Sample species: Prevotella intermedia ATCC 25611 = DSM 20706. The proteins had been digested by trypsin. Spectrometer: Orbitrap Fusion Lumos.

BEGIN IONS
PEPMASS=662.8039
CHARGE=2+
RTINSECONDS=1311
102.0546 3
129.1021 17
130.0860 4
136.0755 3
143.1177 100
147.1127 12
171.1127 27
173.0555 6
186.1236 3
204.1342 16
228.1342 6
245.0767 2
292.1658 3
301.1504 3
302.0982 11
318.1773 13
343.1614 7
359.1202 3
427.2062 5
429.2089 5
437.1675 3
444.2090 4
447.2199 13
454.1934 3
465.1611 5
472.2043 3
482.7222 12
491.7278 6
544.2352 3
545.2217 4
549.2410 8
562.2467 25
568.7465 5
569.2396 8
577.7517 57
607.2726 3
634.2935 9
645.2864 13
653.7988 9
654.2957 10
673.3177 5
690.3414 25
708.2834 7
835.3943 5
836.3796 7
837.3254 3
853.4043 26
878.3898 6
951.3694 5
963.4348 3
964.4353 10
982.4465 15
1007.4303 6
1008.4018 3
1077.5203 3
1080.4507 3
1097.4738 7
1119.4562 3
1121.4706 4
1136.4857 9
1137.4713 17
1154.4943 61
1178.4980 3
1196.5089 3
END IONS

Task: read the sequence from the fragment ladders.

The precursor appears at m/z 662.8039 with charge 2+; its neutral mass is 1323.593 Da.

y-ion series, C-terminus onward, starting at 19.018 (water plus a proton):
y1 147.1127: +128.0949 = K
y2 204.1342: +57.0215 = G
y3 318.1773: +114.0431 = N
y4 447.2199: +129.0426 = E
y5 562.2467: +115.0268 = D
y6 690.3414: +128.0947 = K
y7 853.4043: +163.0629 = Y
y8 982.4465: +129.0422 = E
y9 1097.4738: +115.0273 = D
y10 1154.4943: +57.0205 = G
End of the y ladder to MH+: 170.11 = a gap that could be A + V, or G + L/I

Stepping through the b ions from the N-terminus, beginning from a proton (1.007):
b2 171.1127: +170.1054 = a gap that could be A + V, or G + L/I
b3 228.1342: +57.0215 = G
b4 343.1614: +115.0272 = D
b5 472.2043: +129.0429 = E
b? 878.3898: +406.1855 = unidentified residues
b? 1007.4303: +129.0405 = E
b? 1121.4706: +114.0403 = N
b? 1178.4980: +57.0274 = G
Delta (MH+ - H2O - last b): 128.09 = K

So far the sequence reads <170.1054>GDEYKDENGK, with masses in place of the unread parts.

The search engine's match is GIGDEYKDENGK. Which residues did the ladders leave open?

GI accounts for the 170.1054 gap (calc. 170.106).
Its calculated mass is 1323.594 Da, and the precursor gives 1323.593.

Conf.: very strong
Annotation: Imm-E at 102.0546, y1-H2O at 129.1021, y1-NH3 at 130.0860, Imm-Y at 136.0755, a2 at 143.1177, y1 at 147.1127, b2 at 171.1127, GD internal at 173.0555, y2-H2O at 186.1236, y2 at 204.1342, b3 at 228.1342, DE internal at 245.0767, YK internal at 292.1658, y3-NH3 at 301.1504, GDE internal at 302.0982, y3 at 318.1773, b4 at 343.1614, DEN internal at 359.1202, y7++ at 427.2062, y4-H2O at 429.2089, a5 at 444.2090, y4 at 447.2199, b5-H2O at 454.1934, GDEY internal at 465.1611, b5 at 472.2043, y8-H2O++ at 482.7222, y8++ at 491.7278, y5-H2O at 544.2352, y5-NH3 at 545.2217, y9++ at 549.2410, y5 at 562.2467, y10-H2O++ at 568.7465, y10-NH3++ at 569.2396, y10++ at 577.7517, y11++ at 634.2935, prec-H2O++ at 653.7988, prec-NH3++ at 654.2957, y6-NH3 at 673.3177, y6 at 690.3414, y7-H2O at 835.3943, y7-NH3 at 836.3796, y7 at 853.4043, b8 at 878.3898, y8-H2O at 964.4353, y8 at 982.4465, b9 at 1007.4303, y9-NH3 at 1080.4507, y9 at 1097.4738, b10 at 1121.4706, y10-H2O at 1136.4857, y10-NH3 at 1137.4713, y10 at 1154.4943, b11 at 1178.4980